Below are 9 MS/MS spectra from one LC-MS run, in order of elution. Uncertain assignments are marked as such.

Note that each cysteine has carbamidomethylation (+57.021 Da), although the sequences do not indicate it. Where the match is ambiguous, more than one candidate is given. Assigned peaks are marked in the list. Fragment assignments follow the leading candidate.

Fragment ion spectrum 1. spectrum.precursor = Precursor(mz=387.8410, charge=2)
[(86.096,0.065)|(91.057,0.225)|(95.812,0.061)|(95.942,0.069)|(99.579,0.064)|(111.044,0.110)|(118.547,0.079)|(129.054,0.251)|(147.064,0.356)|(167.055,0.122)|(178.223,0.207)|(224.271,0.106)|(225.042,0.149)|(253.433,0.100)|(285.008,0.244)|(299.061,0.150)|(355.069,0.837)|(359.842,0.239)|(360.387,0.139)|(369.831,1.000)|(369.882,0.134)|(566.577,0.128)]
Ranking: none found

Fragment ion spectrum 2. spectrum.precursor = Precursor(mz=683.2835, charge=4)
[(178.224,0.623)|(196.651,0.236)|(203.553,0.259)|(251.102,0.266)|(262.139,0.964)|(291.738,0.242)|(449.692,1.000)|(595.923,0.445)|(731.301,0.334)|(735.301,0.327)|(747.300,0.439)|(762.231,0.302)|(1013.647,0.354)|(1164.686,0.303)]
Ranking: none found

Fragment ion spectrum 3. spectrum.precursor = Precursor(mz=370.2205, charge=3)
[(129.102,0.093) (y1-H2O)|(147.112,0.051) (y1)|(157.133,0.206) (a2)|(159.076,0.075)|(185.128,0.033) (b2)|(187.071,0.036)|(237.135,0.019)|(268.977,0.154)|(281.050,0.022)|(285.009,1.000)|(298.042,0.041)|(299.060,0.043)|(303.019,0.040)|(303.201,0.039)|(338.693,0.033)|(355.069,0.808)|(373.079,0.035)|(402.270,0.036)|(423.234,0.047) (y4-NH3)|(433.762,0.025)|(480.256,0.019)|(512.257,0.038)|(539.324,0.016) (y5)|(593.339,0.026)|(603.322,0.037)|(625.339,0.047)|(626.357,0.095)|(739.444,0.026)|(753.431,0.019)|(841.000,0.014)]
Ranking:
#1 IAEGAKVVGHK - low, 45%

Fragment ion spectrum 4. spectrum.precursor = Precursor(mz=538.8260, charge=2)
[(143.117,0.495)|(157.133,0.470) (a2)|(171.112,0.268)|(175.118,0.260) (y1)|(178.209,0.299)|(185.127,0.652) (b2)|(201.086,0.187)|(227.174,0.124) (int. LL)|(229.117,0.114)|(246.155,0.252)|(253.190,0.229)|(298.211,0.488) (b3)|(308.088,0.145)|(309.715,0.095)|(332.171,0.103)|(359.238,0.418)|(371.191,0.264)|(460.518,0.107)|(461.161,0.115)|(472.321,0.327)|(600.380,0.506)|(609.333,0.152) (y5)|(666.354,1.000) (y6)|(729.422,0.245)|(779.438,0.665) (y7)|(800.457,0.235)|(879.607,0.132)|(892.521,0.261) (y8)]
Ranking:
#1 ALLLGGTLYR - fairly high, 95%
Intensity explained: 47% | Bonds covered: 5 of 9 | Protein's organism: Mycolicibacterium smegmatis | Stretches of unproven order: A1-L2, G6-Y9
Probable second peptide in the scan: AVEAIDSGAAEQLLAR [z=3] - b2 171.11, y2 246.16, y3 359.24, b4 371.19, y4 472.32, y5 600.38, y6 729.42, y7 800.46

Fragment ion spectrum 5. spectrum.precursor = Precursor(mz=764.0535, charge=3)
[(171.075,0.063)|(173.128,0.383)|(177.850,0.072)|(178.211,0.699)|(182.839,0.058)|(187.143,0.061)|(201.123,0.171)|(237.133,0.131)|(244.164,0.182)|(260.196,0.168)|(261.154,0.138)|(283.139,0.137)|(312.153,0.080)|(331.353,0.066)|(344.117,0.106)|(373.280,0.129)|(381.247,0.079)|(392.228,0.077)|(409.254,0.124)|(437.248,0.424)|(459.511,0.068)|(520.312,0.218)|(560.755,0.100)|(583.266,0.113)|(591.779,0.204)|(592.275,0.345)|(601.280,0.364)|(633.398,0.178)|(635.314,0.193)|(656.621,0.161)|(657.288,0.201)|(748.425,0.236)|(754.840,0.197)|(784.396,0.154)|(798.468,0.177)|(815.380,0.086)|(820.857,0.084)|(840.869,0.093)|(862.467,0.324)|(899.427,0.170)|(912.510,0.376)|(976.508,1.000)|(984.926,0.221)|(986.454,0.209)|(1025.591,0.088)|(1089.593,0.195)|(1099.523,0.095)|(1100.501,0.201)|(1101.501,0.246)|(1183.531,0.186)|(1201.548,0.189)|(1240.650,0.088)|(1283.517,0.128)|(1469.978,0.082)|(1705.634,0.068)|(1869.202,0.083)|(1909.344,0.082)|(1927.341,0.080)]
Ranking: no reliable match

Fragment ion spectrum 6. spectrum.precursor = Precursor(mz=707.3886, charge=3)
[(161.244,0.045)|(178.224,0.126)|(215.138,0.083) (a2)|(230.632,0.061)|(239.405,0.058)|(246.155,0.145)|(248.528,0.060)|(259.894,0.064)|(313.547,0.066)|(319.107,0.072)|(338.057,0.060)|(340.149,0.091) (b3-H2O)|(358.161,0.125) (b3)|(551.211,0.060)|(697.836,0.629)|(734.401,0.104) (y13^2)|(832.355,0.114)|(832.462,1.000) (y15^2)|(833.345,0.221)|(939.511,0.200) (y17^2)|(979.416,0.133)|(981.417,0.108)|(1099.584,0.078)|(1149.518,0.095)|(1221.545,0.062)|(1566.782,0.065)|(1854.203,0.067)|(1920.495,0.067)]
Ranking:
#1 ELDVPVVAISQLNRGPEQR - low, 60%

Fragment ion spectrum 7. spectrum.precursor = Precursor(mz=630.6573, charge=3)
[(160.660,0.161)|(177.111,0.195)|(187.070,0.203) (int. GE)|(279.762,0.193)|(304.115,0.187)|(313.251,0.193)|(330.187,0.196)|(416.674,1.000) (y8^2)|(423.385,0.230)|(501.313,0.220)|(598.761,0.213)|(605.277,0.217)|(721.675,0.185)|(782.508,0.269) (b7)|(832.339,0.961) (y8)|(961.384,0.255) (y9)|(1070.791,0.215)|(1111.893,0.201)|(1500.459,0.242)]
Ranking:
#1 KITVLNLFEPGESDDGR - low, 60%

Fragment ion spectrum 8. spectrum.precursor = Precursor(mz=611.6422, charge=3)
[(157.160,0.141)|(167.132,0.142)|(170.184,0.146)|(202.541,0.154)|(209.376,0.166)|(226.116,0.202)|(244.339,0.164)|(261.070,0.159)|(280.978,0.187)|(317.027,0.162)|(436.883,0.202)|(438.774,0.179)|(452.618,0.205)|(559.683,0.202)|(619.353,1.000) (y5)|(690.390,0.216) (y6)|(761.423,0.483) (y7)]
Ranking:
#1 [+42.0106]-TAGTNSAPTASAAAPFLSR - low, 60%

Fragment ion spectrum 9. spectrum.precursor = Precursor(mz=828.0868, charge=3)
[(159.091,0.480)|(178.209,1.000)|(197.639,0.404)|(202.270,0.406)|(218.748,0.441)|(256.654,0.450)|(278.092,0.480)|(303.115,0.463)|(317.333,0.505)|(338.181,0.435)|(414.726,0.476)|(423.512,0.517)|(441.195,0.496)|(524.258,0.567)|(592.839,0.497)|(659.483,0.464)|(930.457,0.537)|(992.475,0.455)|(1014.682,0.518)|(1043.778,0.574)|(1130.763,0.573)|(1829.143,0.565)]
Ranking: no peptide assigned

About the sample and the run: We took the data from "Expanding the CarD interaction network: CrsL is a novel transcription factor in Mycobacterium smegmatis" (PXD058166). The analysed material came from Mycolicibacterium smegmatis. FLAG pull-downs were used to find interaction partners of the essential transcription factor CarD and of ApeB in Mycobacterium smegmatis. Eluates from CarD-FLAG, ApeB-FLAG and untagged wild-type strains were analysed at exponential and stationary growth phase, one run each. Sample details: material: cells; genotype: wild type (untagged); time: stationary phase (24 h); medium: Middlebrook 7H9 with 0.2% glycerol and 0.05% Tween 80; extract: anti-FLAG immunoprecipitation eluate. Proteolysis was carried out with trypsin. Precursors were fragmented using HCD; instrument: Orbitrap Fusion Lumos.